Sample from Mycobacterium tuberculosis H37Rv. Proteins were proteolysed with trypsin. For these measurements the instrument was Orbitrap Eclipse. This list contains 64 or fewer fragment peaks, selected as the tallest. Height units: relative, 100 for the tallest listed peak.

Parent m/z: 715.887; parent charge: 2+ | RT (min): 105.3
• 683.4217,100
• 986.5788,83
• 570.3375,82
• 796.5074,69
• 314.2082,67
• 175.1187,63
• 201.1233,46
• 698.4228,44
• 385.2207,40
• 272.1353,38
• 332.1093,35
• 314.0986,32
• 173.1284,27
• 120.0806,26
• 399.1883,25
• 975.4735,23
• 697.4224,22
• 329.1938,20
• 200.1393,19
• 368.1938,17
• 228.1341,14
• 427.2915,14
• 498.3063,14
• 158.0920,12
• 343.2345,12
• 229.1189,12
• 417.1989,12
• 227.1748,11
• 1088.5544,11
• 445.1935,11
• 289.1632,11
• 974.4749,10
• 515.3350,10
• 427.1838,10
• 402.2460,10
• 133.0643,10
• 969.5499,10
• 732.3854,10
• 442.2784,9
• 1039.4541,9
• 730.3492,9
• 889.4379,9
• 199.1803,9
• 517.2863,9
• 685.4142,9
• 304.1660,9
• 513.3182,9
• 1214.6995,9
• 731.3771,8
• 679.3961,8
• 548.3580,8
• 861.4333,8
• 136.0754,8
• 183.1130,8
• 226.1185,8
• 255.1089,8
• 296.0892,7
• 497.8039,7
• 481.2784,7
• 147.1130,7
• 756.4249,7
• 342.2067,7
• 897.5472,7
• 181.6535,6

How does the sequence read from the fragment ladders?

The 2+ precursor at m/z 715.887 corresponds to a neutral mass of 1429.759 Da.

Stepping through the y ions from the C-terminus, beginning from water plus a proton (19.018):
y1 175.1187: +156.1009 = R
y3 329.1938: +154.0751 = possibly G + P
y4 442.2784: +113.0846 = L/I
y5 513.3182: +71.0398 = A
y6 570.3375: +57.0193 = G
y7 683.4217: +113.0842 = L/I
y8 796.5074: +113.0857 = L/I
y9 986.5788: +190.0714 = W(+3.99)
y11 1214.6995: +228.1207 = possibly D + L/I, or E + V
Gap from the last y ion to MH+: 216.07 = possibly D + T, or E + S

b ladder from the N-terminus, baseline proton = 1.007:
b ion 332.1093: +331.1020 = an unresolved gap
b ion 445.1935: +113.0842 = L/I
b ion 861.4333: +416.2398 = an unresolved gap

From b 332.1093, y 1214.6995 and the neutral mass: 115.03 = D

What the steps support is <216.07>DLW[+3.9949]LLGAL<154.0751>R; they leave the rest open. L stands for leucine or isoleucine, which have the same mass.

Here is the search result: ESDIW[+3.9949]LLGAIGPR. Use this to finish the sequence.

The gap of 216.07 is ES, calculated 216.075.
The gap of 154.0751 is GP, calculated 154.074.
Whole peptide: calculated 1429.757 Da, measured 1429.759.

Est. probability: 90%
What each peak is: 175.1187 y_1; 329.1938 y_3; 442.2784 y_4; 513.3182 y_5; 570.3375 y_6; 683.4217 y_7; 796.5074 y_8; 986.5788 y_9; 1214.6995 y_11; 332.1093 b_3; 445.1935 b_4; 861.4333 b_7; 158.0920 y_1-NH3; 969.5499 y_9-NH3; 314.0986 b_3-H2O; 427.1838 b_4-H2O; 730.3492 b_6-H2O; 417.1989 a_4; 199.1803 int LL-CO; 201.1233 int DI-CO; 227.1748 int LL; 229.1189 int DI; 304.1660 int IW[+3.9949]